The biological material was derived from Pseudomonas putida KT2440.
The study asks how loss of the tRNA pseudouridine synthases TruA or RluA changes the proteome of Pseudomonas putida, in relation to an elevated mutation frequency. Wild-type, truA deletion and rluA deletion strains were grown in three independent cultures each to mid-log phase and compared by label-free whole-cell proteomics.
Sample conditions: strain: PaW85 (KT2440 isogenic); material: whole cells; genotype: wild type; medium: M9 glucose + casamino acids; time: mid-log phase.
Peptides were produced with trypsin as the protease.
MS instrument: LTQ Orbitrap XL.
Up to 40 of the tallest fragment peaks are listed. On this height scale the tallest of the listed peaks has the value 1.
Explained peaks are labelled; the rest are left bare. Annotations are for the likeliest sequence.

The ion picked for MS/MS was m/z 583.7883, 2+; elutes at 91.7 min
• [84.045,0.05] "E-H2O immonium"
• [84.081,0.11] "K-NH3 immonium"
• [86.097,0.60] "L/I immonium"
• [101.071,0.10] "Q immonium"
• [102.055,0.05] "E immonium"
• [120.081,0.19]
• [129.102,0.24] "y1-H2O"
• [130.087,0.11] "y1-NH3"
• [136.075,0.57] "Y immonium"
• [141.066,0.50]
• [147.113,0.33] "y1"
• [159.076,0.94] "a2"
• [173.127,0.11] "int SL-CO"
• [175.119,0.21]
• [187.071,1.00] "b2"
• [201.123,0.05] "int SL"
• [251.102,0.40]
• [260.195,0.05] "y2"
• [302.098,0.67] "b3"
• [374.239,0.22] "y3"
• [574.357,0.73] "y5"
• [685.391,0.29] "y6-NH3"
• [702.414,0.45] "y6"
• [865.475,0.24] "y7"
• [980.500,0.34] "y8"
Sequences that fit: {"GEDYQSLNIK": "about even, 50%", "GEDYQSLNLK": "about even, 50%"}
Precursor neutral mass: 1165.562 Da